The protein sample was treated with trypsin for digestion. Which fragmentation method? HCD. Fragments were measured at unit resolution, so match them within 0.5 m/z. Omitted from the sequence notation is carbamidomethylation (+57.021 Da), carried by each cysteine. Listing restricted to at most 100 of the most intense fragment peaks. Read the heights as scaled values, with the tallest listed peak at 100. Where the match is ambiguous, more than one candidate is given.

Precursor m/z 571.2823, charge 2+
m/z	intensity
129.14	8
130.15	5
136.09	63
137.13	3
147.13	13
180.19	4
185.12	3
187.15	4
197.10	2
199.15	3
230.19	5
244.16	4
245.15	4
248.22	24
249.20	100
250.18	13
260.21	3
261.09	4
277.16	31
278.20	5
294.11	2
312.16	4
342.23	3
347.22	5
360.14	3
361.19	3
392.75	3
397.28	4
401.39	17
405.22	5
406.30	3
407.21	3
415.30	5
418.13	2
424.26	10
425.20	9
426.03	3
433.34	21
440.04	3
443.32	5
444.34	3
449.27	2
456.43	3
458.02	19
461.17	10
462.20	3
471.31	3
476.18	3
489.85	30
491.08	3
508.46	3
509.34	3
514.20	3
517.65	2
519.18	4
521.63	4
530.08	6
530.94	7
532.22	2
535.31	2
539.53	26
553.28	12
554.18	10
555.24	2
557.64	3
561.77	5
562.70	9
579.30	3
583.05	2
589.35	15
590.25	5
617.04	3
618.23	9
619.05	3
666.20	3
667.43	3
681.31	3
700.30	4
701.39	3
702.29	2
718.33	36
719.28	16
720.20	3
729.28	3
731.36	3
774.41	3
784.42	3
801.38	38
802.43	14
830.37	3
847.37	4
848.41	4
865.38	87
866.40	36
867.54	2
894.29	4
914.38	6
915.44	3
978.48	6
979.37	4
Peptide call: YLM[Oxidation]EQNVTK
Probability correct: 0.99
Calculated mass: 1140.5485 Da | Precursor error: +1.3 ppm | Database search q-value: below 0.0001 | Observed mass: 1140.550 Da
Interpreted peaks:
| m/z | ion |
|---|---|
| 147.13 | y1 |
| 248.22 | y2 |
| 347.22 | y3 |
| 461.17 | y4 |
| 589.35 | y5 |
| 718.33 | y6 |
| 865.38 | y7 |
| 433.34 | y7^2 |
| 489.85 | y8^2 |
| 277.16 | b2 |
| 424.26 | b3 |
| 553.28 | b4 |
| 681.31 | b5 |
| 129.14 | y1-H2O |
| 230.19 | y2-H2O |
| 443.32 | y4-H2O |
| 847.37 | y7-H2O |
| 848.41 | y7-NH3 |
| 535.31 | b4-H2O |
| 249.20 | a2 |
| 462.20 | y4 13C |
| 590.25 | y5 13C |
| 719.28 | y6 13C |
| 866.40 | y7 13C |